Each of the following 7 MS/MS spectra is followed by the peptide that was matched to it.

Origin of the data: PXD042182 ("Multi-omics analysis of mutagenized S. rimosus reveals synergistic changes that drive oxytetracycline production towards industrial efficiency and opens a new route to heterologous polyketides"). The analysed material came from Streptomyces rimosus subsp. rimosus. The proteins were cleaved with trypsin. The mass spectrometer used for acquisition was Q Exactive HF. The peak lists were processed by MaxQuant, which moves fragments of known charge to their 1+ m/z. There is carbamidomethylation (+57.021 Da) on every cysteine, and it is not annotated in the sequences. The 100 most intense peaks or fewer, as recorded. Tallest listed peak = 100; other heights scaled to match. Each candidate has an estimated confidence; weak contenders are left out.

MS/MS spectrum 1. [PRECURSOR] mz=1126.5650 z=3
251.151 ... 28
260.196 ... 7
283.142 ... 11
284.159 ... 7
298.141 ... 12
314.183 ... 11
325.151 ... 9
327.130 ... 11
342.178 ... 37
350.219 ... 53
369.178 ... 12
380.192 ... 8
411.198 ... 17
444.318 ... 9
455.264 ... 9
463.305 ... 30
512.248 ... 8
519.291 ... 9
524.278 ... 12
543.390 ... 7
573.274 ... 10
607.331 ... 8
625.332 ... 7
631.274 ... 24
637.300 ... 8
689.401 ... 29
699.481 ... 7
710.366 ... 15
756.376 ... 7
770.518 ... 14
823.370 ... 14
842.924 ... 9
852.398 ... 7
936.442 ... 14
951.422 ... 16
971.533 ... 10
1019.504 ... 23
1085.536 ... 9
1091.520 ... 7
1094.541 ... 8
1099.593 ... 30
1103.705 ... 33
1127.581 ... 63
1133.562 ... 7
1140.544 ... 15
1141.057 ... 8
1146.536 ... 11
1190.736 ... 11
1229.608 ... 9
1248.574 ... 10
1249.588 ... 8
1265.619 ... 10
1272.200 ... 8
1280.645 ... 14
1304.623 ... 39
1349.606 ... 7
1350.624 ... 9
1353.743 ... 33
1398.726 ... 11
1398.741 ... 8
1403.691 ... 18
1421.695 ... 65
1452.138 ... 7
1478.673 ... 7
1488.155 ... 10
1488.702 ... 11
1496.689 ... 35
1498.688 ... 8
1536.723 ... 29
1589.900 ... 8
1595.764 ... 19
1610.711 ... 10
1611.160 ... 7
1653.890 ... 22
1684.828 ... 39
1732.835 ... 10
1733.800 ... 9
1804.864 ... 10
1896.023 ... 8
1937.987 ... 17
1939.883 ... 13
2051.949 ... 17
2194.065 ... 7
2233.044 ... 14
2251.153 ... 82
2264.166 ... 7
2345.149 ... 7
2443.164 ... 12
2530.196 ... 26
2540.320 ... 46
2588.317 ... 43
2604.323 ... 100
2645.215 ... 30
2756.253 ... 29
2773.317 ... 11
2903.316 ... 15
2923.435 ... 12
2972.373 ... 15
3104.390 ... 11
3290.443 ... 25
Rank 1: NGGILSTMPGGDYGYLQGTSM(ox)ASPHVAGVVALLK, 90%
Modifications: oxidation on M21 | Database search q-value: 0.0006 | Protein: Thermophilic serine proteinase (SRIMR7_31970, A0ABY3Z8Z8) | Organism: Streptomyces rimosus | Neutral mass: 3376.673 Da | Residues the ladder does not order: N1-I4, S6-M8, P9-Q17, G18-A22, P24-V26, G28-V29, A31-L32, L33-K34
What each peak is: 260.196 [y2+], 314.183 [a4+], 325.151 [b4-NH3+], 342.178 [b4+], 444.318 [y4+], 455.264 [b5+], 524.278 [b6-H2O+], 543.390 [y5+], 625.332 [b7-H2O+], 699.481 [y7+], 756.376 [b8-H2O+], 770.518 [y8+], 1103.705 [y11+], 1190.736 [y12+], 1304.623 [b26++], 1589.900 [y17-CH4SO+], 1653.890 [y17+], 2540.320 [y26-CH4SO+], 2604.323 [y26+], 2923.435 [y29+]

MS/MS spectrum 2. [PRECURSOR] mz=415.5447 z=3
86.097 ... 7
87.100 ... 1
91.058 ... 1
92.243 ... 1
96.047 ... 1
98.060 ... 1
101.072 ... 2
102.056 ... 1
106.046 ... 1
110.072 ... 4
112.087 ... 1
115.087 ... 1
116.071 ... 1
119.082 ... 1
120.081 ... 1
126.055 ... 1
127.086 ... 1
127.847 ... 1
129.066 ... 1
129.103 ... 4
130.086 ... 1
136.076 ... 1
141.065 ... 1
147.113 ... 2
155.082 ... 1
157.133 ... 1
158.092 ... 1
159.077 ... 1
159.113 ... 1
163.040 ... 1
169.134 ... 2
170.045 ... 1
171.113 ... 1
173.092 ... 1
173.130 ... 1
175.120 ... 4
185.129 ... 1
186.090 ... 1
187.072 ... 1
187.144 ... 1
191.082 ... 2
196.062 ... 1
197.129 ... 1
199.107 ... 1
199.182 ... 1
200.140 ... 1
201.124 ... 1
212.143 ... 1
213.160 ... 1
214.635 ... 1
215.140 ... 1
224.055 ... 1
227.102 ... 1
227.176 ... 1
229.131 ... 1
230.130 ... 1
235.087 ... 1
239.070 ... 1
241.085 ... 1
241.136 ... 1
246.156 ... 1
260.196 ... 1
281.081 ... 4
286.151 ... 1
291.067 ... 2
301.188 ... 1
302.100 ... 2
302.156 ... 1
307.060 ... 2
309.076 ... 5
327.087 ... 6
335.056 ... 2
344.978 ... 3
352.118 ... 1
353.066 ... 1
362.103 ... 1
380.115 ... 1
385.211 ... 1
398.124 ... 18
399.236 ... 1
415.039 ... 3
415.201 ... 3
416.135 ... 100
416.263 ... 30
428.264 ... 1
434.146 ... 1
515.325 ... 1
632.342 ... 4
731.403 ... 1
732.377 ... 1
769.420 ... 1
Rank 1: TCTLHGFPGVR, 90%
Modifications: only the fixed ones | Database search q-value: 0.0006 | Protein: DUF4232 domain-containing protein (SRIMR7_00385, A0ABY3YSH2) | Organism: Streptomyces rimosus | Neutral mass: 1243.612 Da | Residues the ladder does not order: T1-L4, H5-F7, P8-V10
What each peak is: 86.097 [imm L/I], 87.100 [imm L/I M+1], 110.072 [imm H], 112.087 [imm R-NH3], 120.081 [imm F], 158.092 [y1-NH3+], 175.120 [y1+], 214.635 [y4++], 385.211 [y7++], 428.264 [y4+], 769.420 [y7+]

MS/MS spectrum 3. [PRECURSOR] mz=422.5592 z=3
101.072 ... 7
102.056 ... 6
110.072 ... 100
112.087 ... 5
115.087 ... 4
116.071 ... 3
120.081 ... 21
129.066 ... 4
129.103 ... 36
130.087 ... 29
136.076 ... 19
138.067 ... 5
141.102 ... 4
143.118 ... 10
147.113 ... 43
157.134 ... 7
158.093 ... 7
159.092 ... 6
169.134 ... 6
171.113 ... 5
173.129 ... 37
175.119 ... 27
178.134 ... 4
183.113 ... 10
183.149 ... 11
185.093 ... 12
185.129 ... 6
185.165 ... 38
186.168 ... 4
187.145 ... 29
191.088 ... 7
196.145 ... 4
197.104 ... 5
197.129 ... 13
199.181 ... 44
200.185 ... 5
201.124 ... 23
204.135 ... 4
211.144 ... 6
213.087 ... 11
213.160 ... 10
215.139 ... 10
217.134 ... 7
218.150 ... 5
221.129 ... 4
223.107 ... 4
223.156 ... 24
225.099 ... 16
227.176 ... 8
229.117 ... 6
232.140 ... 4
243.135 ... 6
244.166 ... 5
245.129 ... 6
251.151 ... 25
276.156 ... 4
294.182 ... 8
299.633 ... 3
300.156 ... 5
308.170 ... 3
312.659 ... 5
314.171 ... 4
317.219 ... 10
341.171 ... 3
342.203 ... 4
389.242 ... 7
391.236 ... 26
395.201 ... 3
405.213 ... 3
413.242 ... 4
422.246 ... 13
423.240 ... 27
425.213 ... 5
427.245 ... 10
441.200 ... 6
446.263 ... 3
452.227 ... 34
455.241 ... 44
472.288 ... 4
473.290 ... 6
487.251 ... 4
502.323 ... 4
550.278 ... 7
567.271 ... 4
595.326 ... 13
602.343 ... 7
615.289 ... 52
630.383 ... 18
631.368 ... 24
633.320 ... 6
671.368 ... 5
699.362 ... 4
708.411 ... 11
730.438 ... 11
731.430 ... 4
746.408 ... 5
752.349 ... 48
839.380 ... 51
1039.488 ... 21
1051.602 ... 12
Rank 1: LLSLSHYGYGR, 99%
Modifications: none | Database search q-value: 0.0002 | Protein: tRNA pseudouridine synthase D (truD, A0ABY3ZDG3) | Organism: Streptomyces rimosus | Neutral mass: 1264.656 Da | Residues the ladder does not order: S3-L4
What each peak is: 110.072 [imm H], 112.087 [imm R-NH3], 136.076 [imm Y], 158.093 [y1-NH3+], 175.119 [y1+], 199.181 [a2+], 200.185 [a2+ M+1], 227.176 [b2+], 232.140 [y2+], 299.633 [y5-NH3++], 395.201 [y3+], 425.213 [int SLSH], 452.227 [y4+], 615.289 [y5+], 752.349 [y6+], 839.380 [y7+], 1039.488 [y9+]

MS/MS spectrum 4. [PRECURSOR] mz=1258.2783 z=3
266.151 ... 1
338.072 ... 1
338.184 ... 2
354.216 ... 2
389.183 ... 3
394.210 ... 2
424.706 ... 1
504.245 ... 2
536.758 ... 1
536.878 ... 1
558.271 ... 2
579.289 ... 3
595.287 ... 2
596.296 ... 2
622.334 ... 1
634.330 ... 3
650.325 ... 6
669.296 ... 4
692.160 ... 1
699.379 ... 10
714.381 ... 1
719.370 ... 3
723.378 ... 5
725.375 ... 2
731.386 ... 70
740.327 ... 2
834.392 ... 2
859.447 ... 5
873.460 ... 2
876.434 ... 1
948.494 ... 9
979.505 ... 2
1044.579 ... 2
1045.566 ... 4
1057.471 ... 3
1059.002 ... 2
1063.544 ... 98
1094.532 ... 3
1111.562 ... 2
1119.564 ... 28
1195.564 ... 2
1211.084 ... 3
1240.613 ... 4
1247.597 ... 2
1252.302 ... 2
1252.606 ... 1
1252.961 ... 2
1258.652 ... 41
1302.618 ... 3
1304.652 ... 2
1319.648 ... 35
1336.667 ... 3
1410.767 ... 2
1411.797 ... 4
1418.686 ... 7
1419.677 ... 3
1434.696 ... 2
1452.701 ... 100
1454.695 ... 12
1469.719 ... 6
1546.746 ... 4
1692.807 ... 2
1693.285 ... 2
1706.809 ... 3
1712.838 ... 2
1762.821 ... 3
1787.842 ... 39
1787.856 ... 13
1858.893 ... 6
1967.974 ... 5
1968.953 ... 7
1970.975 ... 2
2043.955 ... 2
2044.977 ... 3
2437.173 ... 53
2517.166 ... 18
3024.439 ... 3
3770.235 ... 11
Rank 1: QPYPQKPGSQPQPPAQGQAPGSQGGGQPYQPPQAYR, 90%
Modifications: none | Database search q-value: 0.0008 | Protein: DUF3566 domain-containing protein (SRIMR7_19755, A0ABY3Z2A9) | Organism: Streptomyces rimosus | Neutral mass: 3771.813 Da | Residues the ladder does not order: Q1-Y3, P4-Q10, P11-Q12, P13-Q16, G17-Q18, P20-S22, G26-Q27, P28-Y29, P32-A34, Y35-R36
What each peak is: 266.151 [int PPA], 338.184 [y2+], 354.216 [int PQK], 389.183 [b3+], 394.210 [int QPPA], 579.289 [int PPAQGQ], 595.287 [int PGSQPQ], 596.296 [b11-NH3++], 634.330 [y5+], 731.386 [y6+], 859.447 [y7+], 1094.532 [b10-NH3+], 1111.562 [b10+], 1119.564 [y9+], 1252.606 [precursor-NH3+++], 1304.652 [y11+], 1319.648 [b12-NH3+], 1336.667 [b12+], 1418.686 [y13+], 1546.746 [y14+], 1712.838 [b16-NH3+], 1787.842 [y17+], 1858.893 [y18+], 1967.974 [b19-H2O+], 1968.953 [b19-NH3+], 2043.955 [y20+], 2437.173 [y24+], 3024.439 [b30-H2O+]

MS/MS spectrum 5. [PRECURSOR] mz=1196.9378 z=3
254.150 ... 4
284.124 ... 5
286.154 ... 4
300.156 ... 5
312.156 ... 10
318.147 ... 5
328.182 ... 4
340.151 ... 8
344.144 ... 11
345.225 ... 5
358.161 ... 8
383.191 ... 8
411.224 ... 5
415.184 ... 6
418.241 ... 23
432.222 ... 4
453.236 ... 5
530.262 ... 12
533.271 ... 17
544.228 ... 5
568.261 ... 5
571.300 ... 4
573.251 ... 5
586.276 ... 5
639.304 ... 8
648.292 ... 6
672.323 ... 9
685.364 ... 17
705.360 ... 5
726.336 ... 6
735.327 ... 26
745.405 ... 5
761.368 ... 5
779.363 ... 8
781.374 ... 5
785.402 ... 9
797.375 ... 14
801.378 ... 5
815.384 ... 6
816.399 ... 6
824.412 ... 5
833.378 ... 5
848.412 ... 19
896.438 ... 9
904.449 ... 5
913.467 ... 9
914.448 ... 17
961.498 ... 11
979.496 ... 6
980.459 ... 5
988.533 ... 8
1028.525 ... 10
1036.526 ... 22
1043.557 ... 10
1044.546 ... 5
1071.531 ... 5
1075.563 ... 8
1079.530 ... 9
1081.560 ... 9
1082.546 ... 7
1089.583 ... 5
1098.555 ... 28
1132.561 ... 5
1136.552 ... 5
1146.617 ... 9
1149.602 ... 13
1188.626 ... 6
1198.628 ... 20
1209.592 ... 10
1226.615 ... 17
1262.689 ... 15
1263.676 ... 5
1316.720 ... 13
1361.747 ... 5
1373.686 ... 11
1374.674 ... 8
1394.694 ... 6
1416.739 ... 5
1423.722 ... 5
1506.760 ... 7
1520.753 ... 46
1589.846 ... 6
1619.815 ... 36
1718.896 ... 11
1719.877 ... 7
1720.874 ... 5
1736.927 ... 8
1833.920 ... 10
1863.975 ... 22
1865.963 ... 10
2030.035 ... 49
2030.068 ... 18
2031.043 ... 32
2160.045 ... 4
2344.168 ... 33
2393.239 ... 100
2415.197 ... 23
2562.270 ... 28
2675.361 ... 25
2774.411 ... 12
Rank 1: EIDLDASAVLFAGQEPVDVVFFQHLISDDGSVR, 99%
Modifications: none | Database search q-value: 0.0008 | Protein: Stress response protein SCP2 (yceC1, A0ABY3YVC0) | Organism: Streptomyces rimosus | Neutral mass: 3587.792 Da | Residues the ladder does not order: E1-D3, L4-D5, A6-A8, G13-E15, P16-V17, G30-R33
What each peak is: 300.156 [int LDA], 312.156 [int PVD], 340.151 [b3-H2O+], 344.144 [int DLD], 358.161 [b3+], 411.224 [int PVDV], 415.184 [int DLDA], 418.241 [y4+], 453.236 [b4-H2O+], 533.271 [y5+], 568.261 [b5-H2O+], 586.276 [b5+], 639.304 [b6-H2O+], 648.292 [y6+], 726.336 [b7-H2O+], 735.327 [y7+], 797.375 [b8-H2O+], 815.384 [b8+], 848.412 [y8+], 896.438 [b9-H2O+], 914.448 [b9+], 961.498 [y9+], 1071.531 [y19-NH3++], 1098.555 [y10+], 1209.592 [y11-NH3+], 1226.615 [y11+], 1373.686 [y12+], 1520.753 [y13+], 1619.815 [y14+], 1718.896 [y15+], 1833.920 [y16+], 2030.035 [y18+], 2031.043 [y18+ M+1], 2344.168 [y21+], 2415.197 [y22+], 2562.270 [y23+], 2675.361 [y24+], 2774.411 [y25+]

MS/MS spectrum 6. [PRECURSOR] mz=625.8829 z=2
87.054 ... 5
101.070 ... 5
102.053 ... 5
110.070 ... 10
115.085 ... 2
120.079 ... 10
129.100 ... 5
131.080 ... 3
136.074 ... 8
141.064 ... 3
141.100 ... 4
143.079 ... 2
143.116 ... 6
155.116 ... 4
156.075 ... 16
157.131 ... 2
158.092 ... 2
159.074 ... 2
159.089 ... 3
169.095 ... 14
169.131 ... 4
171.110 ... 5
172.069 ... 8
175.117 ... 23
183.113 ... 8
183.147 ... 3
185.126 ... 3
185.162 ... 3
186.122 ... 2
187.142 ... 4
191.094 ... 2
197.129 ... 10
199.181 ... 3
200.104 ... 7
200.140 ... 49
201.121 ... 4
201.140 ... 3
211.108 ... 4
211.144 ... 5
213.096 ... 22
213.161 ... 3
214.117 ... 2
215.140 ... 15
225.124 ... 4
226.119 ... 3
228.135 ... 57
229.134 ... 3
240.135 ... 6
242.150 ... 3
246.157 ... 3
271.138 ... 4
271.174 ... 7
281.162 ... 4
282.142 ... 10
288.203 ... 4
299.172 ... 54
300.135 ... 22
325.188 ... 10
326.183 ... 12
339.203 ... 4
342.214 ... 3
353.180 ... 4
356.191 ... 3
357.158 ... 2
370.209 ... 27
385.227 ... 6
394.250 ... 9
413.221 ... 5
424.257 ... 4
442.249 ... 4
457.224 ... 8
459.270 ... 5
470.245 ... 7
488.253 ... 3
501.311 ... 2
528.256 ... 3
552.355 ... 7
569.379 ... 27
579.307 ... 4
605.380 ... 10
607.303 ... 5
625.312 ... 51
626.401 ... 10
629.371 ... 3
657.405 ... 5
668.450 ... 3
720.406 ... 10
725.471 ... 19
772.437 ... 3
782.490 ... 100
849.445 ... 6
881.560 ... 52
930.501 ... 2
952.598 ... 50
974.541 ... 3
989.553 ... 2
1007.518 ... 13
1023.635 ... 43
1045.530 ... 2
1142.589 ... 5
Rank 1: NLAAVGGVPLIAR, 99%
Modifications: none | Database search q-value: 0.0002 | Protein: N-acylneuraminate cytidylyltransferase (neuA, A0ABY3YZH3) | Organism: Streptomyces rimosus | Neutral mass: 1249.751 Da | Residues the ladder does not order: N1-L2, P9-I11
What each peak is: 87.054 [a1+], 158.092 [y1-NH3+], 175.117 [y1+], 197.129 [int VP], 200.140 [a2+], 211.108 [b2-NH3+], 211.144 [int PL], 228.135 [b2+], 242.150 [int AAV], 246.157 [y2+], 271.174 [a3+], 281.162 [b3-H2O+], 282.142 [b3-NH3+], 299.172 [b3+], 342.214 [y3-NH3+], 353.180 [b4-NH3+], 370.209 [b4+], 552.355 [y5-NH3+], 569.379 [y5+], 668.450 [y6+], 725.471 [y7+], 782.490 [y8+], 881.560 [y9+], 952.598 [y10+], 1023.635 [y11+]

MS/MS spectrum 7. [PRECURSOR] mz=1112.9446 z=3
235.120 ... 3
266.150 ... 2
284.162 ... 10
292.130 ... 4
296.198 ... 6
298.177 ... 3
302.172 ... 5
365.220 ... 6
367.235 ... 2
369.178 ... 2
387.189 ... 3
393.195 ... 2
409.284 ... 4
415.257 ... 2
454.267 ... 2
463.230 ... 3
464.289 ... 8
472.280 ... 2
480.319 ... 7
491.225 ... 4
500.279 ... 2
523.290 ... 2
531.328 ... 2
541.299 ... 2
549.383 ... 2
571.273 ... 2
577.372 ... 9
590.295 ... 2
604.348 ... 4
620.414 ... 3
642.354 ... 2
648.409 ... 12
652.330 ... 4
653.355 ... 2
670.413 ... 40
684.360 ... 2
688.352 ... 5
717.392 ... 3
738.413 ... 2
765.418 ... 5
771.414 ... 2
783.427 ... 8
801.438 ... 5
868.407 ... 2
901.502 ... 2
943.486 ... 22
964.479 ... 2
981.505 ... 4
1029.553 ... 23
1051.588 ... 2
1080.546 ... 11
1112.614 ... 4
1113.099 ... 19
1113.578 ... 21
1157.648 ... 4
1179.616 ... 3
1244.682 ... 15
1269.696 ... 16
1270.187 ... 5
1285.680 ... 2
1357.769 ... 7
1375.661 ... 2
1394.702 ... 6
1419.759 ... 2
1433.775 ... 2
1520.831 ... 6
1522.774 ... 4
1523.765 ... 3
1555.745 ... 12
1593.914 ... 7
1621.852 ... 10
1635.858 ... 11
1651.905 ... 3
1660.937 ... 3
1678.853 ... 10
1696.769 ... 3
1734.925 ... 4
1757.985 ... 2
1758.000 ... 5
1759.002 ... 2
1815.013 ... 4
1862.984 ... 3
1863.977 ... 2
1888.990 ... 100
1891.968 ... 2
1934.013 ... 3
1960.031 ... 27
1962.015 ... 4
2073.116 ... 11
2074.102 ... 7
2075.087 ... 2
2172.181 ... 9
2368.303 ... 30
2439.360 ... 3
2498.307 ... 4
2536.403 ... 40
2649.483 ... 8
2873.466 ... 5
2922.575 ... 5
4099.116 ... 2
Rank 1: TTVLGSELPAPVVLAPIGVQSQVHPEGELATAR, 99%
Modifications: none | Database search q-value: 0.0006 | Protein: Lactate 2-monooxygenase (SRIMR7_36960, A0ABY3ZBR5) | Organism: Streptomyces rimosus | Neutral mass: 3335.812 Da | Residues the ladder does not order: T1-V3, S6-E7, P11-V12, P16-I17, S21-Q22, P25-E26, G27-E28, L29-R33
What each peak is: 235.120 [int HP], 266.150 [int PAP], 284.162 [b3-H2O+], 296.198 [int PVV], 302.172 [b3+], 365.220 [int PAPV], 367.235 [int APVV], 387.189 [int LGSE], 409.284 [int PVVL], 415.257 [b4+], 454.267 [b5-H2O+], 463.230 [int VHPE], 464.289 [int PAPVV], 472.280 [b5+], 480.319 [int PVVLA], 531.328 [y5+], 541.299 [b6-H2O+], 577.372 [int PAPVVL], 642.354 [y6-H2O+], 688.352 [b7+], 717.392 [y7+], 783.427 [b8-H2O+], 801.438 [b8+], 943.486 [y9+], 1080.546 [y10+], 1179.616 [y11+], 1394.702 [y13+], 1522.774 [y14+], 1523.765 [y14+ M+1], 1621.852 [y15+], 1678.853 [y16+], 1888.990 [y18+], 1960.031 [y19+], 2073.116 [y20+], 2172.181 [y21+], 2368.303 [y23+], 2439.360 [y24+], 2536.403 [y25+], 2649.483 [y26+], 2922.575 [y29+]